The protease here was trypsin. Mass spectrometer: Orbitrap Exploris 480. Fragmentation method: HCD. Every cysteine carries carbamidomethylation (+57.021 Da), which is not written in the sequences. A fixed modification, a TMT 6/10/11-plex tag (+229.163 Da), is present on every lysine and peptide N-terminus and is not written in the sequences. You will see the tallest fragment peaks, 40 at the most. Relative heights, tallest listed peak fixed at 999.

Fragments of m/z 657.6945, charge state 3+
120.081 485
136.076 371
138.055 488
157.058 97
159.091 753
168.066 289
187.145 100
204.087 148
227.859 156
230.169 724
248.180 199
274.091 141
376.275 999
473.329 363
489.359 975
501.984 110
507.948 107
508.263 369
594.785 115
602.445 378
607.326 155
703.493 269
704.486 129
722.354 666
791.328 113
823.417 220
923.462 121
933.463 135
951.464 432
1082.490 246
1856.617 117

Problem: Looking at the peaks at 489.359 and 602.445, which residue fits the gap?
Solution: The observed gap, 113.086, agrees with the residue mass of leucine or isoleucine (L/I), 113.084.

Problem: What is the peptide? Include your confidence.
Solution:
1. YDVDTQMWTILK (0.99)

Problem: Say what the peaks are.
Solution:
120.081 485 n/a
136.076 371 imm. Y
138.055 488 n/a
157.058 97 n/a
159.091 753 imm. W
168.066 289 n/a
187.145 100 n/a
204.087 148 n/a
227.859 156 n/a
230.169 724 cleaved tag
248.180 199 n/a
274.091 141 n/a
376.275 999 y1
473.329 363 n/a
489.359 975 y2
501.984 110 n/a
507.948 107 n/a
508.263 369 b2
594.785 115 n/a
602.445 378 y3
607.326 155 b3
703.493 269 y4
704.486 129 n/a
722.354 666 b4
791.328 113 n/a
823.417 220 n/a
923.462 121 a6
933.463 135 b6-H2O
951.464 432 b6
1082.490 246 b7
1856.617 117 n/a

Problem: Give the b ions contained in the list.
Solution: b2, b3, b4, b6 and b7.